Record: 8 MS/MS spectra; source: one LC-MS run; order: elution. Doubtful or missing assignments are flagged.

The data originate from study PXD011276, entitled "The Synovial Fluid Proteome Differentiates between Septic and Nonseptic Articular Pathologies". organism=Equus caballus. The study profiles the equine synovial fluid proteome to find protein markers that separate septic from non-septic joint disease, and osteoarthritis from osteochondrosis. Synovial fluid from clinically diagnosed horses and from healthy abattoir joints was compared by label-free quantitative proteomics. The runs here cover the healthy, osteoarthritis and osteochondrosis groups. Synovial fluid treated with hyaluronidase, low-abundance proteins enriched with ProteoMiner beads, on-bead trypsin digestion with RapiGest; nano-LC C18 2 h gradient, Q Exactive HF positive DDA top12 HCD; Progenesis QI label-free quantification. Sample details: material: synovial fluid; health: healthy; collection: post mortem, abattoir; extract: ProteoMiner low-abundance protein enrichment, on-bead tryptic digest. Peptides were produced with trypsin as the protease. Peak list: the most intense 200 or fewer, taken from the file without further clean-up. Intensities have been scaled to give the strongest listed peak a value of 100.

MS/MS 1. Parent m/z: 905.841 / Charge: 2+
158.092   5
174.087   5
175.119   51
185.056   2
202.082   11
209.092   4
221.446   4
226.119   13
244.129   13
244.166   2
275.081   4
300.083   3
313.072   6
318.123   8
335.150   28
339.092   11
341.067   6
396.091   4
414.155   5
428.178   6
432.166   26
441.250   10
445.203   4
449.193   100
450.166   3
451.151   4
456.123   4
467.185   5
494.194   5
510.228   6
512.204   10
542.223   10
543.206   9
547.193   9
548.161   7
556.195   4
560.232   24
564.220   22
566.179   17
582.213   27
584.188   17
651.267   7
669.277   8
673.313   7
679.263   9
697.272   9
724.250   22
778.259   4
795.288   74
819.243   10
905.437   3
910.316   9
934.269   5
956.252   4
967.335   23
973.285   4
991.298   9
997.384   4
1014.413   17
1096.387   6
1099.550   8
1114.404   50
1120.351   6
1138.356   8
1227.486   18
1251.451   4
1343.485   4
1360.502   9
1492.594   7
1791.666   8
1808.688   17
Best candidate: NSDKDIFGDAC(+57.02)DNC(+57.02)R + an aluminium ion in place of three protons (+23.958 Da) (site open) (confidence 90%)
Protein's organism: Equus caballus
Peak labels: y1-NH3 = 158.092, a2 = 174.087, y1 = 175.119, b2-NH3 = 185.056, b2 = 202.082, int(KD) = 244.129, int(NC(+57.02)) = 275.081, a3 = 313.072, y2-NH3 = 318.123, y2 = 335.150, b3 = 341.067, y3-NH3 = 432.166, y3 = 449.193, b4-H2O = 451.151, y4-NH3 = 547.193, a5 = 556.195, y4 = 564.220, b5-H2O = 566.179, b5 = 584.188, a6 = 669.277, b6-H2O = 679.263, b6 = 697.272, y5 = 724.250, y6-NH3 = 778.259, y6 = 795.288, y7 = 910.316, y8 = 967.335, y9-H2O = 1096.387, y9 = 1114.404, y10 = 1227.486

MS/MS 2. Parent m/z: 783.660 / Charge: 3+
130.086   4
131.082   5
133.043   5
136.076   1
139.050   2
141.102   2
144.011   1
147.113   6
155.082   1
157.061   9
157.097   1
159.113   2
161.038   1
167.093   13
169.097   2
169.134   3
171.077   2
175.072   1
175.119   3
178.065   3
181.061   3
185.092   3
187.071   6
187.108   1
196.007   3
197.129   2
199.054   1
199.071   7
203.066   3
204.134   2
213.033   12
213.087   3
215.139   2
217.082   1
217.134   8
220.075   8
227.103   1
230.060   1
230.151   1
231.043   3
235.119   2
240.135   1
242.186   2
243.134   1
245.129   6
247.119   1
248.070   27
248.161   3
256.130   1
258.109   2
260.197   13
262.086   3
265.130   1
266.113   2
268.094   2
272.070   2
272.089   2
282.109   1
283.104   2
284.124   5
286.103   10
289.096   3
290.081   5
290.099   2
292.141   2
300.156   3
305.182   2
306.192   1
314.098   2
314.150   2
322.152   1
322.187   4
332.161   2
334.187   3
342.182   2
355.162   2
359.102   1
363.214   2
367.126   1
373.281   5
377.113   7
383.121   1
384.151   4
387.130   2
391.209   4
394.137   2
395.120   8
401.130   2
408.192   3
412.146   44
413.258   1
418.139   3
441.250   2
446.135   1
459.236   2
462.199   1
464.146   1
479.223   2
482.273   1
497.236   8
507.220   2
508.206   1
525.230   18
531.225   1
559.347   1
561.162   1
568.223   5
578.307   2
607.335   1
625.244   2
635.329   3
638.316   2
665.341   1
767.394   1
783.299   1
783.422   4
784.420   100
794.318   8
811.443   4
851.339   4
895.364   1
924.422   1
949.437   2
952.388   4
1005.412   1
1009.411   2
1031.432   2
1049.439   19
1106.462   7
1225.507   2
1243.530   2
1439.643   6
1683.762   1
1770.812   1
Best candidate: SC(+57.02)ESDSPFPVH(+57.02)PGTPEC(+57.02)C(+57.02)TK (confidence 90%)
Backbone bonds with an ion: 14 of 19
Protein's organism: Equus caballus
Peak labels: y1-NH3 = 130.086, imm(C(cam)) = 133.043, y1 = 147.113, a2 = 220.075, b2-H2O = 230.060, y2-H2O = 230.151, b2 = 248.070, y2 = 248.161, int(PGT) = 256.130, int(SDS-H2O) = 272.089, int(SDS) = 290.099, int(SPF-H2O) = 314.150, int(SPF) = 332.161, int(PFP) = 342.182, b3-H2O = 359.102, b3 = 377.113, int(PVH(+57.02)) = 391.209, y3 = 408.192, int(PFPV) = 441.250, b4-H2O = 446.135, b4 = 464.146, b5-H2O = 561.162, y4 = 568.223, int(PFPVH(+57.02)) = 635.329, y6 = 794.318, y7 = 895.364, y8 = 952.388, y9-H2O = 1031.432, y9 = 1049.439, y10-H2O = 1225.507, y10 = 1243.530, y12 = 1439.643, y14 = 1683.762

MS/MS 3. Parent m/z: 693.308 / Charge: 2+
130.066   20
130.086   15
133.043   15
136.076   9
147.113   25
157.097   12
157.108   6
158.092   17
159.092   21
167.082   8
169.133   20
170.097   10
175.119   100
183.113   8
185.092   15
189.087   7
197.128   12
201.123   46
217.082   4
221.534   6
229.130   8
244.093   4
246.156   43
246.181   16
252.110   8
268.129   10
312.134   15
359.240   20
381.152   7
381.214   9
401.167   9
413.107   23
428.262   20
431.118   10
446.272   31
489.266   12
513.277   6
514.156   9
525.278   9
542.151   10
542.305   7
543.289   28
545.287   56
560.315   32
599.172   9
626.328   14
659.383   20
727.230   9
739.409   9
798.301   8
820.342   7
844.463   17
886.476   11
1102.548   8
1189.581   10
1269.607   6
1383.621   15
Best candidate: DIC(+57.02)EGQVNSLAR with an aluminium ion in place of three protons (+23.958 Da); the site is not settled (confidence 90%)
Protein's organism: Equus caballus
Peak labels: imm(C(cam)) = 133.043, y1-H2O = 157.108, y1-NH3 = 158.092, y1 = 175.119, int(SL-H2O) = 183.113, int(SL) = 201.123, y2-NH3 = 229.130, y2 = 246.156, y3 = 359.240, b3 = 413.107, y4-H2O = 428.262, y4 = 446.272, a4 = 514.156, b4 = 542.151, y5-H2O = 542.305, y5-NH3 = 543.289, y5 = 560.315, b5 = 599.172, y6 = 659.383, b6 = 727.230, y8 = 844.463

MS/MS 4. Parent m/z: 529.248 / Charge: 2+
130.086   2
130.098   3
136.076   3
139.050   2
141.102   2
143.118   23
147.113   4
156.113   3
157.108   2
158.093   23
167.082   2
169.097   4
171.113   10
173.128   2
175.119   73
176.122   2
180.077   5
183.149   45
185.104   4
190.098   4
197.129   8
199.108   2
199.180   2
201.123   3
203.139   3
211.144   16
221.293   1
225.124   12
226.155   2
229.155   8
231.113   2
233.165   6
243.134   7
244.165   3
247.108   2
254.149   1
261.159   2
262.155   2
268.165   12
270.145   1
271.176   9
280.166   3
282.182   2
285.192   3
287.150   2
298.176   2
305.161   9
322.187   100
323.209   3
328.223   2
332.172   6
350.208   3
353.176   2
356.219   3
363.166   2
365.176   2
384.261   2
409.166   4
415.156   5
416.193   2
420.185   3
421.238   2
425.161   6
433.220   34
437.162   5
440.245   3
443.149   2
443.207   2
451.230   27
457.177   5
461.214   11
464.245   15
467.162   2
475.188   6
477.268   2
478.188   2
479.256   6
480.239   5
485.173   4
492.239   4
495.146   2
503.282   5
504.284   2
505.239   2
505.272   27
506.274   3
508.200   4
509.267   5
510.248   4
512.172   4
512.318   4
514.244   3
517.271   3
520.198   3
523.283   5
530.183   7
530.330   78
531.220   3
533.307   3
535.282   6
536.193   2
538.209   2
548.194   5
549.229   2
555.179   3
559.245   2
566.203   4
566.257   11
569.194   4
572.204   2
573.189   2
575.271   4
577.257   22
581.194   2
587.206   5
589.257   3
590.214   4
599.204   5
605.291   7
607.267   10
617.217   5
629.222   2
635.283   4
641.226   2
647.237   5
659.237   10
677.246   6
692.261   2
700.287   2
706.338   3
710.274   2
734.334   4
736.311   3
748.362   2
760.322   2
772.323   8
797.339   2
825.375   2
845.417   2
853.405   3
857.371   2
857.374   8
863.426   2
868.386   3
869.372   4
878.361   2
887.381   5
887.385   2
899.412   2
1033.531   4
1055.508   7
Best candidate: VAPLSDEFR, carrying an aluminium ion in place of three protons (+23.958 Da) at an undetermined site (confidence 90%)
Protein's organism: Equus caballus
Peak labels: int(AP-CO) = 141.102, a2 = 143.118, y1-H2O = 157.108, y1-NH3 = 158.093, int(AP) = 169.097, b2 = 171.113, int(LS-CO) = 173.128, y1 = 175.119, y1 13C = 176.122, int(PL-CO) = 183.149, int(LS) = 201.123, int(PL) = 211.144, b3 = 268.165, int(PLS-H2O) = 280.166, int(APL) = 282.182, int(PLS) = 298.176, y2-NH3 = 305.161, y2 = 322.187, y3-H2O = 433.220, int(PLSD(+23.96)) = 437.162, y3 = 451.230, int(PLSD(+23.96)E) = 566.203, y4-H2O = 572.204, y4-NH3 = 573.189, b6-H2O = 589.257, y4 = 590.214, b6 = 607.267, y5-H2O = 659.237, y5 = 677.246, b7 = 736.311, y6-H2O = 772.323, y7-H2O = 869.372, y7 = 887.385

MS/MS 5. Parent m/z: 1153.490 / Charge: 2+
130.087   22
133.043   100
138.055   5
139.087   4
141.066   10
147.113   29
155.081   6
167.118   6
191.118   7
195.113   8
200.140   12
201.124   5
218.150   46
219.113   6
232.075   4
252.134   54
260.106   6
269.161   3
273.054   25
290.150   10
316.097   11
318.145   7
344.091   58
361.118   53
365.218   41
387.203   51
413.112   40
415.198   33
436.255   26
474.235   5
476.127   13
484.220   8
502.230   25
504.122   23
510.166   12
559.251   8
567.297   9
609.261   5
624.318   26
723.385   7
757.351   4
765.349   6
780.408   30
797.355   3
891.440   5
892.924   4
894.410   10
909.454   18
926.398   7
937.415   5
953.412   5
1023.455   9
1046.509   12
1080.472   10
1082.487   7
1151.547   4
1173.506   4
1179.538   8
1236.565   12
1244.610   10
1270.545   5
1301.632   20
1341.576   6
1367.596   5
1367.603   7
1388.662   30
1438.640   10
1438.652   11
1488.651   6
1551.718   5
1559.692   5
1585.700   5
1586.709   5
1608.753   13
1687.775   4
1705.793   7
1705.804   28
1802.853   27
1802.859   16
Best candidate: C(+39.99)EAC(+57.02)PPGYSGPTHEGVGMAFAK (confidence 75%); else other (confidence 25%)
Peak labels: y1-NH3 = 130.087, imm(C(cam)) = 133.043, y1 = 147.113, int(PG) = 155.081, int(PP-CO) = 167.118, int(AF-CO) = 191.118, int(PP) = 195.113, y2-H2O = 200.140, y2-NH3 = 201.124, y2 = 218.150, int(AF) = 219.113, int(AC(+57.02)) = 232.075, int(PPG) = 252.134, int(GMA) = 260.106, b2 = 273.054, int(AFA) = 290.150, a3 = 316.097, int(PGY) = 318.145, b3 = 344.091, int(EAC(+57.02)) = 361.118, y3 = 365.218, int(PPGY) = 415.198, y4 = 436.255, a4 = 476.127, int(PPGYS) = 502.230, b4 = 504.122, int(PPGYSG) = 559.251, y5 = 567.297, y6 = 624.318, y7 = 723.385, y8 = 780.408, y9-H2O = 891.440, y18-H2O++ = 892.924, y9 = 909.454, y10 = 1046.509, y12 = 1244.610, y13 = 1301.632, y14 = 1388.662, y15 = 1551.718, y16 = 1608.753, y17 = 1705.804, y18 = 1802.853

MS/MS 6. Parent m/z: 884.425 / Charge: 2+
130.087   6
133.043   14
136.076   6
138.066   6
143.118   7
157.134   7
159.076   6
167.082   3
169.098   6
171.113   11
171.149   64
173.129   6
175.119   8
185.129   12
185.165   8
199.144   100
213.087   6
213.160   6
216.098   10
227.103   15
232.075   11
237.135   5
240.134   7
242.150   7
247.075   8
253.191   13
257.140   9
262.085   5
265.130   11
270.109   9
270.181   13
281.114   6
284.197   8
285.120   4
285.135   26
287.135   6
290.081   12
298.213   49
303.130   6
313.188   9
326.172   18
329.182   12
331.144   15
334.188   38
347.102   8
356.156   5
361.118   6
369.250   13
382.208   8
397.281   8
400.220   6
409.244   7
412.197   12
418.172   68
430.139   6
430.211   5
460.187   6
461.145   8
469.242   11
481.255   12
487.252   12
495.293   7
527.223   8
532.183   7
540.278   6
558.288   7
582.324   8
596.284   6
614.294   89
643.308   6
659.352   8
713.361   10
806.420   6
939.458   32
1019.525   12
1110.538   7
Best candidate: VVVAC(+57.02)EGNPEVPVHFD (confidence 99%)
Backbone bonds with an ion: 8 of 15
Protein's organism: Equus caballus
Peptide ends: one end was not made by the enzyme
Peak labels: imm(C(cam)) = 133.043, int(VA-CO) = 143.118, int(VA) = 171.113, a2 = 171.149, b2 = 199.144, int(PE) = 227.103, int(AC(+57.02)) = 232.075, int(VH) = 237.135, int(HF-CO) = 257.140, int(C(+57.02)E-CO) = 262.085, int(VVA) = 270.181, y2 = 281.114, int(HF) = 285.135, int(C(+57.02)E) = 290.081, b3 = 298.213, int(PEV) = 326.172, int(VAC(+57.02)) = 331.144, int(PVH) = 334.188, int(C(+57.02)EG) = 347.102, int(AC(+57.02)E) = 361.118, b4 = 369.250, y3 = 418.172, int(VVAC(+57.02)) = 430.211, int(VAC(+57.02)E) = 460.187, int(C(+57.02)EGN) = 461.145, int(PVHF) = 481.255, y5-H2O = 596.284, y5 = 614.294, int(PEVPVH) = 659.352, y6 = 713.361, y8 = 939.458

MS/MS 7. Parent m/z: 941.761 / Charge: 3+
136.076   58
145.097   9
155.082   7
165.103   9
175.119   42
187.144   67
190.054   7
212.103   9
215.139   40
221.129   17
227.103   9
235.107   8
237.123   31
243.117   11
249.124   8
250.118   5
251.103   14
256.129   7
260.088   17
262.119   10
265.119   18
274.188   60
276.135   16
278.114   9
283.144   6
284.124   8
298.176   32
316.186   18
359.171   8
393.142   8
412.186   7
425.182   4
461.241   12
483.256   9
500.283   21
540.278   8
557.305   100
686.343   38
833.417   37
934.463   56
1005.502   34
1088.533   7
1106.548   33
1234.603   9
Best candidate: TLTYFNYDYSGDFQTATFEGPEVR selected as M+2 (confidence 95%)
Backbone bonds with an ion: 12 of 23
Protein's organism: Equus caballus
Peak labels: imm(Y) = 136.076, int(GP) = 155.082, y1 = 175.119, a2 = 187.144, b2 = 215.139, int(TF-CO) = 221.129, int(PE) = 227.103, int(TY-CO) = 237.123, int(TF) = 249.124, int(NY-CO) = 250.118, int(YS) = 251.103, int(SGD) = 260.088, int(FN) = 262.119, int(TY) = 265.119, y2 = 274.188, int(FQ) = 276.135, int(NY) = 278.114, int(EGP) = 284.124, b3-H2O = 298.176, b3 = 316.186, int(NYD) = 393.142, int(TYF) = 412.186, int(YFN) = 425.182, b4-H2O = 461.241, y4-NH3 = 483.256, y4 = 500.283, y5-NH3 = 540.278, y5 = 557.305, y6 = 686.343, y7 = 833.417, y8 = 934.463, y9 = 1005.502, y10-H2O = 1088.533, y10 = 1106.548, y11 = 1234.603

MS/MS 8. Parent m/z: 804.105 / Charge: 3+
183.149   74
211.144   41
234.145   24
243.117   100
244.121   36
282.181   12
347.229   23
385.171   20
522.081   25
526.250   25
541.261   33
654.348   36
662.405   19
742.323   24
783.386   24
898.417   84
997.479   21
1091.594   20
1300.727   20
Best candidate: (+57.02)-VPTADLEDVLPLAEDITTILSK (confidence 40%); else other (confidence 60%)
Peak labels: int(LP-CO) = 183.149, int(LP) = 211.144, y2 = 234.145, int(PLA) = 282.181, y3 = 347.229, int(PTAD) = 385.171, int(PLAED) = 526.250, b5 = 541.261, b6 = 654.348, y6 = 662.405, b7 = 783.386, b8 = 898.417, b9 = 997.479, y12 = 1300.727